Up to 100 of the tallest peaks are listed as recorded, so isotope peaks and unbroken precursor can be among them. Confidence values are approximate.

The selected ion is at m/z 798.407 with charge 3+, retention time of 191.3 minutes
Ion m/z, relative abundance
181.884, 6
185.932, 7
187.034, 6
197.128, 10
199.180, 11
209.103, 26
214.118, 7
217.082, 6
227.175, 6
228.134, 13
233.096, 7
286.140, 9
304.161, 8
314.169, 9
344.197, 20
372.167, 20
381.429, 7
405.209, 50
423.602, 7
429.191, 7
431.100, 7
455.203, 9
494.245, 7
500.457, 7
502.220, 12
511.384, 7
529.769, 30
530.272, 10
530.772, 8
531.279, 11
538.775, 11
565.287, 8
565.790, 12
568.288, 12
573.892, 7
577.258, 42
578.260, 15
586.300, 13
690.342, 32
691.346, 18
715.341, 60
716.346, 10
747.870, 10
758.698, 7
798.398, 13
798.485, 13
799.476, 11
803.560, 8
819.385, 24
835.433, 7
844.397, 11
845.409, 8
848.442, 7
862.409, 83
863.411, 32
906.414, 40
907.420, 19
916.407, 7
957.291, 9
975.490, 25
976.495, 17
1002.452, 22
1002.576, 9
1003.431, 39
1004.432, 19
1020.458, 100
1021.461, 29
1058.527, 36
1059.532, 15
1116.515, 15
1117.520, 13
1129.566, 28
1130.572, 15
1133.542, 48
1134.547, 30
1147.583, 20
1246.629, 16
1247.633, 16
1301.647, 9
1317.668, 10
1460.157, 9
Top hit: AHYTIEFITAILNSEIGDTER
Probability correct: 99%
Modified residues: none
Calculated mass: 2392.1911 Da
Share of listed intensity explained: 80%
Cleavages seen: 16 of 20
Order taken from the database: A1-H2, T4-I5, G17-D18, E20-R21
Matched peaks: 199.18 internal-IL-CO, 209.10 b2, 217.08 internal-SE, 227.18 internal-IL, 228.13 internal-LN, 286.14 internal-IGD, 304.16 y2, 372.17 b3, 405.21 y3, 455.20 b4-H2O, 529.77 b9-H2O 2+, 530.27 b9-H2O 2+ isotope, 530.77 b9-H2O 2+ 2nd isotope, 538.78 b9 2+, 565.29 b10-H2O 2+, 568.29 b5-H2O, 577.26 y5, 578.26 y5 isotope, 586.30 b5, 690.34 y6, 691.35 y6 isotope, 715.34 b6, 716.35 b6 isotope, 819.39 y7, 844.40 b7-H2O, 862.41 b7, 863.41 b7 isotope, 906.41 y8, 907.42 y8 isotope, 975.49 b8, 976.50 b8 isotope, 1002.45 y9-H2O, 1003.43 y9-NH3, 1004.43 y9-NH3 isotope, 1020.46 y9, 1021.46 y9 isotope, 1058.53 b9-H2O, 1059.53 b9-H2O isotope, 1116.52 y10-NH3, 1117.52 y10-NH3 isotope, 1129.57 b10-H2O, 1130.57 b10-H2O isotope, 1133.54 y10, 1134.55 y10 isotope, 1147.58 b10, 1246.63 y11, 1247.63 y11 isotope, 1317.67 y12

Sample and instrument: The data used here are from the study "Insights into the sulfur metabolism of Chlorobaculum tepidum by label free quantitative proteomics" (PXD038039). The sample is from Chlorobaculum tepidum TLS. Conditions of this sample: material: whole cell lysate; time: 20 hours post incubation. Proteins were subjected to digestion with trypsin. Fragmentation technique: HCD.